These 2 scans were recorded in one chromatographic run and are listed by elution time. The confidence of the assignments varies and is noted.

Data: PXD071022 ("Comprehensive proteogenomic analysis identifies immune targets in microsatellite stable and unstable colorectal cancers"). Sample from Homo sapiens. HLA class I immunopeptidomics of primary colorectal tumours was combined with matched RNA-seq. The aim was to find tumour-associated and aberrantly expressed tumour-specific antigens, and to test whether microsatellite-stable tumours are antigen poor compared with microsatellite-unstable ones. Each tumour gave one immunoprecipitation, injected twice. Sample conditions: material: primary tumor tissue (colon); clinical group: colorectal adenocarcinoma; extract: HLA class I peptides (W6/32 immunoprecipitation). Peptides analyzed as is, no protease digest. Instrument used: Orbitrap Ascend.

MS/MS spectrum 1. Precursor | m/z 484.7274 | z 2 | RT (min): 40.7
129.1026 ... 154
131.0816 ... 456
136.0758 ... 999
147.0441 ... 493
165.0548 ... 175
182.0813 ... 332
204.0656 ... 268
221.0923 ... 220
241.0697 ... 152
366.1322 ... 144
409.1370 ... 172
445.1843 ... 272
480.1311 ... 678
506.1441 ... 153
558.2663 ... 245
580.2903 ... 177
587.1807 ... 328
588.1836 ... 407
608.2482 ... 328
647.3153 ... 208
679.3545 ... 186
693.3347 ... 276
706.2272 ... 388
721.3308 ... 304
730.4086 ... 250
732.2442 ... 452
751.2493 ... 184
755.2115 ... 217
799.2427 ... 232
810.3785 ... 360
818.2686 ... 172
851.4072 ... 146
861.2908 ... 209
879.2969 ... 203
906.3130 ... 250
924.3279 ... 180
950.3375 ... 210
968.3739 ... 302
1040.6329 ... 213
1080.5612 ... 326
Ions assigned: a(2)+ 131.0816, immonium Y 136.0758, y(6)+ 647.3153, y(7)+ 810.3785
First choice: SAYSGHYIA
Probability: 60%
Observed mass: 967.440 Da

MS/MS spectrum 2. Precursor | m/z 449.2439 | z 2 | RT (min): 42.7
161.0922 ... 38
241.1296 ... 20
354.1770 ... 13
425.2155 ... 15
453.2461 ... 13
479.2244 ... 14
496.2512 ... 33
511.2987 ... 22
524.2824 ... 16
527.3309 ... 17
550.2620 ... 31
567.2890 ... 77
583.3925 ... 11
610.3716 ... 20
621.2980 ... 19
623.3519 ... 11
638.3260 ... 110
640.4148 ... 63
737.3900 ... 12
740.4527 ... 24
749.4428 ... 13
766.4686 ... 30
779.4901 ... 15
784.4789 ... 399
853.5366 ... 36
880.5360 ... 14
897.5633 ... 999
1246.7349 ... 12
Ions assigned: y(2)+ 161.0922, b(4)+ 354.1770, b(5)+ 425.2155, b(6)-NH3+ 479.2244, b(6)+ 496.2512, b(7)-NH3+ 550.2620, b(7)+ 567.2890, b(8)-NH3+ 621.2980, b(8)+ 638.3260, b(9)+ 737.3900
First choice: NPAAAAAAVAA
Probability: 98%
Share of listed intensity explained: 17%
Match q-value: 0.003
Species: Homo sapiens
Observed mass: 896.473 Da
Looks chimeric with: TRGPVVRL, 2+, precursor 449.29. Ions: b(5)+ 511.2987, y(5)+ 583.3925, b(6)+ 610.3716, y(6)+ 640.4148, b(7)+ 766.4686